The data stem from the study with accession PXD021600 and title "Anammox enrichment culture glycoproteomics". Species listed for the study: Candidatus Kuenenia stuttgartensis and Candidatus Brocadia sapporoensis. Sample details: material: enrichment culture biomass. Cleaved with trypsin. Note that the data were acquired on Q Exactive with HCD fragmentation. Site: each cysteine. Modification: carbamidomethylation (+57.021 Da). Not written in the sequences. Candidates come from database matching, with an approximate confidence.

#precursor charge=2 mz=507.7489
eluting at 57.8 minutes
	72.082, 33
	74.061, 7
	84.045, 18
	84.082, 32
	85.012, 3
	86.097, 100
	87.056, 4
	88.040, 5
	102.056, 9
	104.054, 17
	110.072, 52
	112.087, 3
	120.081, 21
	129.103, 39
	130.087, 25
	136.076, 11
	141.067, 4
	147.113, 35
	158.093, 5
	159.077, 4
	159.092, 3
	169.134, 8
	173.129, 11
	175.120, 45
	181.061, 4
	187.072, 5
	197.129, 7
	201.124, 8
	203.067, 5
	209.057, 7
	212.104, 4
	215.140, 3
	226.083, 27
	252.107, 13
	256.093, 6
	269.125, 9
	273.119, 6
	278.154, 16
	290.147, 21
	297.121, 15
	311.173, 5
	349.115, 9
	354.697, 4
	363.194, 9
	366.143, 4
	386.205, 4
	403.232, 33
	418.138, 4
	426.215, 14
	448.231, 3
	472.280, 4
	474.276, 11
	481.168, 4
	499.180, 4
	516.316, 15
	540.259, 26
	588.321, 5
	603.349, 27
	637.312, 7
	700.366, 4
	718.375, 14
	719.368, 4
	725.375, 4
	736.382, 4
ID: (pyro)-QNADSLLDR (confidence 99%)
Mods: cyclisation to pyroglutamate on the N-terminus | Elemental formula: C41H67N13O17 | Theoretical neutral mass: 1013.4778 Da | Share of listed intensity explained: 46% | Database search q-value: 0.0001 | Species: Kuenenia stuttgartiensis | Observed mass: 1013.483 Da
Ions assigned: a1 = 84.045; imm. L/I = 86.097; imm. N = 87.056; imm. D = 88.040; imm. R-NH3 = 112.087; y1-NH3 = 158.093; internal AD-CO = 159.077; internal SL-CO = 173.129; y1 = 175.120; internal AD = 187.072; internal SL = 201.124; internal DS = 203.067; b2-NH3 = 209.057; b2 = 226.083; a3 = 269.125; y2-NH3 = 273.119; y2 = 290.147; b3 = 297.121; y3-NH3 = 386.205; y3 = 403.232; b5-H2O = 481.168; b5 = 499.180; y4 = 516.316; y5 = 603.349; y6-H2O = 700.366; y6 = 718.375